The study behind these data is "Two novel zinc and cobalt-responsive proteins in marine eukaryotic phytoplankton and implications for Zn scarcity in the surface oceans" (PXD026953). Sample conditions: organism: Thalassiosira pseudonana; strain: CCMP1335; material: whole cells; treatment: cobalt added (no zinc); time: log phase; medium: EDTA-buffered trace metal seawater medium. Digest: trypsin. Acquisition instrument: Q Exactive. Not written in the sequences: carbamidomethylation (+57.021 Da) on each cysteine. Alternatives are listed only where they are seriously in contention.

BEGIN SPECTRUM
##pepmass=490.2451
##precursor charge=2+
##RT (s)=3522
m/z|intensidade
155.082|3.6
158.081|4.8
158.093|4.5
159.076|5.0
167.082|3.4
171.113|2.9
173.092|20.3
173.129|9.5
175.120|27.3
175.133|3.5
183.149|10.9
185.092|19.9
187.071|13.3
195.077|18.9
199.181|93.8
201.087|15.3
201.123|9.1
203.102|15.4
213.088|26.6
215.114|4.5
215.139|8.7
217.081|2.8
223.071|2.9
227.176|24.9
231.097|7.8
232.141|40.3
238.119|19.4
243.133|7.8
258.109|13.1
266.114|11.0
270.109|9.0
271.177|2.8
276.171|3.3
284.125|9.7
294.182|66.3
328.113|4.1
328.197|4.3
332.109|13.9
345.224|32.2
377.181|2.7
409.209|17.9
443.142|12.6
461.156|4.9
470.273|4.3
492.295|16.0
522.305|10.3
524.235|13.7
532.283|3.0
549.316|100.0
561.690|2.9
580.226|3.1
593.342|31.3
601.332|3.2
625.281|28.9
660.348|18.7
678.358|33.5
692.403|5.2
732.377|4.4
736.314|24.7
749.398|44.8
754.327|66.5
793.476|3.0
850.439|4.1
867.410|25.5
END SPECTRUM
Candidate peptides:
* ETAEGFLGR (99%)
Modified residues: none
Chemical formula: C42H66N12O15
Monoisotopic mass: 978.4771 Da
Error: -1.4 ppm
Cleavages seen: 8 of 8
Observed mass: 978.476 Da
Assignments: 158.093 (y1-NH3), 175.120 (y1), 203.102 (a2), 213.088 (b2-H2O), 215.114 (y2-NH3), 231.097 (b2), 232.141 (y2), 258.109 (int AEG), 284.125 (b3-H2O), 328.197 (y3-NH3), 345.224 (y3), 492.295 (y4), 532.283 (y5-NH3), 549.316 (y5), 660.348 (y6-H2O), 678.358 (y6), 732.377 (y7-NH3), 749.398 (y7), 850.439 (y8)